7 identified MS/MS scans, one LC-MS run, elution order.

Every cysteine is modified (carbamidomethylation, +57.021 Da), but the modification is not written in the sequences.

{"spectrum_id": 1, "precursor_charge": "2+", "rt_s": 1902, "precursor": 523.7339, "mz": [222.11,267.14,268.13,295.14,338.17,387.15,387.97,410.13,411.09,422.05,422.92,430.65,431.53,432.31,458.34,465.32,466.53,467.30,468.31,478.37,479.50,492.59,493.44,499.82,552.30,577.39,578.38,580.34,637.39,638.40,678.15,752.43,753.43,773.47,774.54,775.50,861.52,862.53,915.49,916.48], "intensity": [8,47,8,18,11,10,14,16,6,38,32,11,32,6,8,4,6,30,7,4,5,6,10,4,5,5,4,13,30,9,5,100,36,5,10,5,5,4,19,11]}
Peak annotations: 752.43 y6+, 267.14 a2+, 753.43 y6+ 13C, 467.30 y3+, 637.39 y5+, 295.14 b2+, 410.13 b3+, 580.34 y4+ or b5+, 338.17 y2+, 638.40 y5+ 13C, 468.31 y3+ 13C, 411.09 b3+ 13C, 552.30 a5+
ID: M[Oxidation]FDGIEYR, 99%
Precursor error: -0.6 ppm; Bonds covered: 4 of 7; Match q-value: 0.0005

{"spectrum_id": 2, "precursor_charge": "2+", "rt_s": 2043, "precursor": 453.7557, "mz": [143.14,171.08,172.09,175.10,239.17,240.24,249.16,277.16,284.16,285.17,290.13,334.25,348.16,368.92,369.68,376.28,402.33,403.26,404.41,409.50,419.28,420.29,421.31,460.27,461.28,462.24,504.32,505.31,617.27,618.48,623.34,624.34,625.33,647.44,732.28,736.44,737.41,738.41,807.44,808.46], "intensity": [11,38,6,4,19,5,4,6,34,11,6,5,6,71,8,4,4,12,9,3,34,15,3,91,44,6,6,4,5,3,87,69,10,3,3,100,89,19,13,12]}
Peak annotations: 736.44 y6+, 460.27 y4+, 623.34 y5+, 368.92 y6++, 171.08 b2+, 284.16 b3+, 807.44 y7+, 403.26 y3+, 143.14 a2+, 290.13 y2+, 504.32 b5+, 617.27 b6+, 175.10 y1+, 732.28 b7+
ID: VALYGIDR, 99%
Precursor error: -0.2 ppm; Bonds covered: 7 of 7; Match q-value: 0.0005

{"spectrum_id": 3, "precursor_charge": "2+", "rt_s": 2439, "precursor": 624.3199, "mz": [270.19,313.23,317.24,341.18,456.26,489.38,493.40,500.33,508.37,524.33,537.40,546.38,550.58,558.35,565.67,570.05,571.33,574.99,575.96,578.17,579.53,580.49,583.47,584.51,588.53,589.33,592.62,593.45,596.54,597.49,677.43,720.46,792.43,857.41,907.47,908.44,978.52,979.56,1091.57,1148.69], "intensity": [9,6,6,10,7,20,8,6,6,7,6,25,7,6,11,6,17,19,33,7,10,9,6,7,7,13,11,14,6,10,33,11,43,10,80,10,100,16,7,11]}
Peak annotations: 978.52 y10+, 907.47 y9+, 792.43 y8+, 677.43 y7+, 546.38 y11++, 489.38 y5+, 574.99 y12++, 571.33 b6+, 979.56 y10+ 13C, 1148.69 y12+, 908.44 y9+ 13C, 341.18 b4+, 270.19 b3+, 456.26 b5+, 1091.57 y11+, 313.23 a4+, 537.40 y11-H2O++, 317.24 y3+
ID: VGIADDGMTAGLK, 99%
Precursor error: +2.0 ppm; Bonds covered: 8 of 12; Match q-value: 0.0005

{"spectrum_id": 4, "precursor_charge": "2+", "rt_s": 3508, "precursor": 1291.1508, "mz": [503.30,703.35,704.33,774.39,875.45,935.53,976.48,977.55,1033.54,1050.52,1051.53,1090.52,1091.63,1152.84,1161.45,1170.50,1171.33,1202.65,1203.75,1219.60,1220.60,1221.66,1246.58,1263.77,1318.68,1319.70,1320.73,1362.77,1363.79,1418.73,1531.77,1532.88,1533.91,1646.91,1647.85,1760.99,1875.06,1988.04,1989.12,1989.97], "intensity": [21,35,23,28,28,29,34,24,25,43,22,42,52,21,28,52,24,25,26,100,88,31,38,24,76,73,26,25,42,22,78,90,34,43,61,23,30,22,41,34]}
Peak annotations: 1219.60 y11+, 1532.88 y14+ 13C, 1220.60 y11+ 13C, 1531.77 y14+, 1318.68 y12+, 1319.70 y12+ 13C, 1170.50 y21++, 1646.91 y15+, 1050.52 b9+, 1090.52 y10+, 1246.58 b11-NH3+, 703.35 y6+, 976.48 y9+, 935.53 b8+, 875.45 y8+, 774.39 y7+, 1202.65 y11-NH3+, 1033.54 b9-NH3+, 1362.77 b12+, 1263.77 b11+, 977.55 y9+ 13C, 1051.53 b9+ 13C, 1988.04 y18+, 503.30 y4+
ID: LEHTINNLDNVVENTTAAESQIR, 99%
Precursor error: +3.5 ppm; Bonds covered: 12 of 22; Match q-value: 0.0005

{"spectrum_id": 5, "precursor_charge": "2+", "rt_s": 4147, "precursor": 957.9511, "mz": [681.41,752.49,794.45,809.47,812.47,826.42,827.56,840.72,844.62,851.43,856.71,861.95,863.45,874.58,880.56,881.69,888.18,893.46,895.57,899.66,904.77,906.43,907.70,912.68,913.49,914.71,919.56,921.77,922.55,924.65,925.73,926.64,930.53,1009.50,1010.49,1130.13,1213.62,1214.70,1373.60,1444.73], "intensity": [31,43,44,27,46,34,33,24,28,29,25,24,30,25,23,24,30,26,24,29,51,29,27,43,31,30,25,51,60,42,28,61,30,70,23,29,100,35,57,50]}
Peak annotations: 1213.62 y11+, 1009.50 y9+, 1373.60 y12+, 1444.73 y13+, 752.49 y6+, 1214.70 y11+ 13C, 906.43 b9+, 851.43 y7+, 1010.49 y9+ 13C
ID: DGAQVACGFGTVYEAIEK, 90%
Precursor error: +2.5 ppm; Bonds covered: 6 of 17; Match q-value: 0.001

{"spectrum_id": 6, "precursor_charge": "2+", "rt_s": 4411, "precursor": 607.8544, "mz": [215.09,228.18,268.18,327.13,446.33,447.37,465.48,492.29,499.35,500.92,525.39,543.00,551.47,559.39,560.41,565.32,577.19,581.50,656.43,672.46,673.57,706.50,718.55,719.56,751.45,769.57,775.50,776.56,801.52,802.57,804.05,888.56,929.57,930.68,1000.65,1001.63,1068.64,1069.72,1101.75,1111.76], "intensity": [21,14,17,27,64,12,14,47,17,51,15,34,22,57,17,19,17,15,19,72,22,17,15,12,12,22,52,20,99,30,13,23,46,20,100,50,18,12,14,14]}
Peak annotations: 1000.65 y9+, 801.52 y7+, 672.46 y6+, 446.33 y4+, 559.39 y5+, 500.92 y9++, 1001.63 y9+ 13C, 929.57 y8+, 802.57 y7+ 13C, 769.57 b7+, 673.57 y6+ 13C, 551.47 y10++, 215.09 b2+, 930.68 y8+ 13C, 656.43 b6+, 1068.64 b10+, 560.41 y5+ 13C, 268.18 b3-H2O+, 525.39 b5-H2O+, 465.48 y8++, 1101.75 y10+, 751.45 b7-H2O+, 447.37 y4+ 13C, 1069.72 b10+ 13C
ID: LTAQELIDAIK, 99%
Precursor error: +2.0 ppm; Bonds covered: 8 of 10; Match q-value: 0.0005

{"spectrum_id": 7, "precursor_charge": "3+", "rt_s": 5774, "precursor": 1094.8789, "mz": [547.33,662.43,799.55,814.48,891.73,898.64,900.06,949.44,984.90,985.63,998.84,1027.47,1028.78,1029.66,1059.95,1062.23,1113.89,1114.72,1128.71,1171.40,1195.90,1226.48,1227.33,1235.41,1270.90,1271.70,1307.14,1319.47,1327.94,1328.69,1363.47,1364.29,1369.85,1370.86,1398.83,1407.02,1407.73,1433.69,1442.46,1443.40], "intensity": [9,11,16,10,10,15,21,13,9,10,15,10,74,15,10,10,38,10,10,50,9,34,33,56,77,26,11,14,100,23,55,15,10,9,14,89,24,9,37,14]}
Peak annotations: 1327.94 y25++, 1407.02 y27++, 1270.90 y24++, 1028.78 y19++, 1235.41 y23++, 1363.47 y26++, 1171.40 y22++, 1113.89 y21++, 1442.46 y28++, 900.06 y16++, 799.55 y6+, 898.64 y7+, 662.43 y5+, 1128.71 y9+, 814.48 b9+, 1369.85 y12+, 1027.47 y8+, 1370.86 y12+ 13C, 547.33 y4+
ID: GLTQASANAQDGISAVQTAEGALTEVHDMLQR, 99%
Precursor error: +6.2 ppm; Bonds covered: 17 of 31; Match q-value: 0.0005

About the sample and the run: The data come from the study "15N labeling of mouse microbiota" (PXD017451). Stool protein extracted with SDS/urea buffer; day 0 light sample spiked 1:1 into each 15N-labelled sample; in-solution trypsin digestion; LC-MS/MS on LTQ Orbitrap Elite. Sample conditions: organism: Mus musculus gut microbiota; material: stool; treatment: 15N-labelled diet; mixture: labelled sample plus unlabelled day 0 reference. Protease used: trypsin. Instrument and fragmentation method: LTQ Orbitrap Elite, CID. Fragments were measured at unit resolution, so match them within 0.5 m/z.